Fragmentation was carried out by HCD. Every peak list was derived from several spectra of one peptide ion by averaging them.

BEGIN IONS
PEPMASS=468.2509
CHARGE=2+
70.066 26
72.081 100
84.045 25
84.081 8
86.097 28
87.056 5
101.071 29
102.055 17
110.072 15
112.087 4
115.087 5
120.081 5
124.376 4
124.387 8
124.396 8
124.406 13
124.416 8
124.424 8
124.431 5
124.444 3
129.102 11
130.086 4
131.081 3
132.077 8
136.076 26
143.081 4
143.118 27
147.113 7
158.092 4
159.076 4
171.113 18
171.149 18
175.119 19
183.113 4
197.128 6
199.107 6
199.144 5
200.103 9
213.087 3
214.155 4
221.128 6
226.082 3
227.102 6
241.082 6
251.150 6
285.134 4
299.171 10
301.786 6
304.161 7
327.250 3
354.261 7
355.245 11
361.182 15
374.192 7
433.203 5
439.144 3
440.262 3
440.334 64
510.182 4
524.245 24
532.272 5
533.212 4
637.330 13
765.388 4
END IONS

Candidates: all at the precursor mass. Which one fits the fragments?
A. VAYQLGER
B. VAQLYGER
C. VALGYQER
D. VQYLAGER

B = VAQLYGER.

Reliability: almost certain, 99%
Matched peaks:
mz,ion
72.08,imm(V)
101.07,imm(Q)
86.10,imm(L/I)
143.12,a2
136.08,imm(Y)
84.05,imm(E-H2O)
524.25,y4
175.12,y1
171.11,b2
102.06,imm(E)
361.18,y3
637.33,y5
299.17,b3
200.10,int. AQ
374.19,y6-H2O^2
304.16,y2
158.09,y1-NH3
765.39,y6
112.09,imm(R-NH3)